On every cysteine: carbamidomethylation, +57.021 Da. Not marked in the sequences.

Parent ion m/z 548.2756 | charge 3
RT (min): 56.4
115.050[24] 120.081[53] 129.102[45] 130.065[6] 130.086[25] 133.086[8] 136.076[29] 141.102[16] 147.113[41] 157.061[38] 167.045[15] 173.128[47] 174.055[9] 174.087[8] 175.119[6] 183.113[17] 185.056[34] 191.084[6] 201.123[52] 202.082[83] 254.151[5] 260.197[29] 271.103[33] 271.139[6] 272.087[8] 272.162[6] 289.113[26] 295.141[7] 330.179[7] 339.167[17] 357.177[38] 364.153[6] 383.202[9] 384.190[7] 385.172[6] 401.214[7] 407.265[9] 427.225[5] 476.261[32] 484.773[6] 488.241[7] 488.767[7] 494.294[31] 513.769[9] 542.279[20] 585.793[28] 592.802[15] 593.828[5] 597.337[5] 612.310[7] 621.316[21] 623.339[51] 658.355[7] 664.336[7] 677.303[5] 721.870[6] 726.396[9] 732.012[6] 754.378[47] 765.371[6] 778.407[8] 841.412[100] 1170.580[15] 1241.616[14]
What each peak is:
147.113  y1
260.197  y2
407.265  y3
494.294  y4
623.339  y5
754.378  y6
841.412  y7
542.279  y8 2+
1170.580  y9
585.793  y9 2+
1241.616  y10
621.316  y10 2+
202.082  b2
289.113  b3
129.102  y1-H2O
130.086  y1-NH3
612.310  y10-H2O 2+
185.056  b2-NH3
271.103  b3-H2O
272.087  b3-NH3
384.190  b4-H2O
385.172  b4-NH3
174.087  a2
173.128  int SL-CO
183.113  int SL-H2O
201.123  int SL
254.151  int SLA-H2O
272.162  int SLA
330.179  int SK[GG]
383.202  int ASK[GG]-H2O
401.214  int ASK[GG]
120.081  immonium F
Possible peptides:
#1 SNSLASK[GG]SMESFLK, 0.99
Calculated mass: 1641.8032 Da | Precursor error: +1.1 ppm | Explained intensity: 70% | Bond coverage: 12 of 13 | Protein: Ras GTPase-activating protein 4 (Rasa4, Q6PFQ7) | Protein positions: 343-356 | Neutral mass: 1641.805 Da | Residues whose order the peaks leave open: S1-N2

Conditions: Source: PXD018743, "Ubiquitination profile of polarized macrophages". The origin of the sample is Mus musculus. Sample conditions: material: macrophages; treatment: vehicle (PBS); extract: K-ε-GG ubiquitin remnant peptide enrichment. The protease here was trypsin. Instrument and fragmentation method: Q Exactive, HCD.